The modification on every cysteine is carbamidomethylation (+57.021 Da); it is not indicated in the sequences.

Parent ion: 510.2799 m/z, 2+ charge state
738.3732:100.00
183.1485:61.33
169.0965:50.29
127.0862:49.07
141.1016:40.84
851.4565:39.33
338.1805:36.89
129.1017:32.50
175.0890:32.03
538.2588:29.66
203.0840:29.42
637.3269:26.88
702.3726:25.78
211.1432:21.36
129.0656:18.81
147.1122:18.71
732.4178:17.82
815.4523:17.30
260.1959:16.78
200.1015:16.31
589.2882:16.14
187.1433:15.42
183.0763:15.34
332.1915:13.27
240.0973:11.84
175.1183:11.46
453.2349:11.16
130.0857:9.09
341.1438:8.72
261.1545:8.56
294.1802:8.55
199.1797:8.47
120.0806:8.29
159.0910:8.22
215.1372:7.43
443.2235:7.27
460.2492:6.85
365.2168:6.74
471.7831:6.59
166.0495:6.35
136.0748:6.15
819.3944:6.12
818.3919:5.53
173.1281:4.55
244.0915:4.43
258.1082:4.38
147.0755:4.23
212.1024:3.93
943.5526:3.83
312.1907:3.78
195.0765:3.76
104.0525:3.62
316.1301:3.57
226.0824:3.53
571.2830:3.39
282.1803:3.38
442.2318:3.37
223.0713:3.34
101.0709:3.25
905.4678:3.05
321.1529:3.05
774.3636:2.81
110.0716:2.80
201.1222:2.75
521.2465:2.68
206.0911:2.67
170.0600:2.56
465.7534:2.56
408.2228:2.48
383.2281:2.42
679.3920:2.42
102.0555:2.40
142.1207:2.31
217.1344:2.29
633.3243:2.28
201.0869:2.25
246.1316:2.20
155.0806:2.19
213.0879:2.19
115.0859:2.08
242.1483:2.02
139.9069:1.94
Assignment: APITVAEYR (firm)
Modifications: none | Chemical formula: C46H74N12O14 | Error: +0.5 ppm | Explained intensity: 37% | Backbone bonds with an ion: 6 of 8 | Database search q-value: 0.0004 | Precursor neutral mass: 1018.545 Da | Order not shown by the fragments: A1-P2, A6-E7
Assigned peaks: [(102.06, "immonium E"), (136.07, "immonium Y"), (141.10, "a2"), (169.10, "b2"), (175.12, "y1"), (282.18, "b3"), (294.18, "int(PIT-H2O)"), (312.19, "int(PIT)"), (321.15, "y2-NH3"), (338.18, "y2"), (365.22, "b4-H2O"), (383.23, "b4"), (465.75, "y8-H2O²⁺"), (538.26, "y4"), (637.33, "y5"), (738.37, "y6"), (851.46, "y7")]

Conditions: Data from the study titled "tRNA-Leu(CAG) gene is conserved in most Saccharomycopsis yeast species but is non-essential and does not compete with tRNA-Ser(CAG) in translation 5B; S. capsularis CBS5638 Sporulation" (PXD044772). Sample source (organism): Saccharomycopsis capsularis. The study asks whether the conserved tRNA-Leu(CAG) gene in Saccharomycopsis yeasts causes CUG codons to be read as leucine as well as serine, especially during meiosis and sporulation. This dataset holds label-free proteomics of sporulating Saccharomycopsis capsularis CBS5638 cultures, processed either as column-fractionated peptides or as whole cell lysates. The aim is to detect which amino acid is found at CUG codon sites. Proteins were subjected to digestion with trypsin. MS/MS acquired on Q Exactive. Processing: isotope clusters collapsed and converted to charge 1; other peaks left as measured.